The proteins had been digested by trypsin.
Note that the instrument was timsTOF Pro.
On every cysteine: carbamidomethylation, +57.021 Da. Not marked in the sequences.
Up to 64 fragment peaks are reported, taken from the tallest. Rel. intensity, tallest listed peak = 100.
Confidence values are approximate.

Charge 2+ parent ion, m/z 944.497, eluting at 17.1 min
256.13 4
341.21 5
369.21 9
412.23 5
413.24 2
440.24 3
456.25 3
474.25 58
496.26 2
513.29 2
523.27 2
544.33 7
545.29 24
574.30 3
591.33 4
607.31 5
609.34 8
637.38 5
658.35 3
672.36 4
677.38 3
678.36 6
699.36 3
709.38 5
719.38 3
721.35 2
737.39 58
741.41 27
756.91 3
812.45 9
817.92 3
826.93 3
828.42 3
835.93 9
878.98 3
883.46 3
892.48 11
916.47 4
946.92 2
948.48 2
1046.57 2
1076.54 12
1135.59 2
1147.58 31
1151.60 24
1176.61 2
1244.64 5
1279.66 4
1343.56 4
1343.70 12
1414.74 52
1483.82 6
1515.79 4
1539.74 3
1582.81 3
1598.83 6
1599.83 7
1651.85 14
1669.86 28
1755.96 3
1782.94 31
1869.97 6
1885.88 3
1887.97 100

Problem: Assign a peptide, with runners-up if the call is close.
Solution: ISHASLQPGGQAPVAPSALS (0.99)

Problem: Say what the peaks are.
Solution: int. APS 256.13; int. PSAL 369.21; y5-H2O 456.25; y5 474.25; b5 496.26; y6 545.29; b12++ 574.30; b6-H2O 591.33; b6 609.34; b14++ 672.36; b15-NH3++ 699.36; b7-H2O 719.38; b7 737.39; y8 741.41; y9 812.45; b18-NH3++ 826.93; y18-NH3++ 835.93; b19-NH3++ 883.46; b10 948.48; b11 1076.54; b12 1147.58; y13 1151.60; b13 1244.64; y14 1279.66; b14 1343.70; b15 1414.74; b17 1598.83; b17 iso1 1599.83; b18-H2O 1651.85; b18 1669.86; b19 1782.94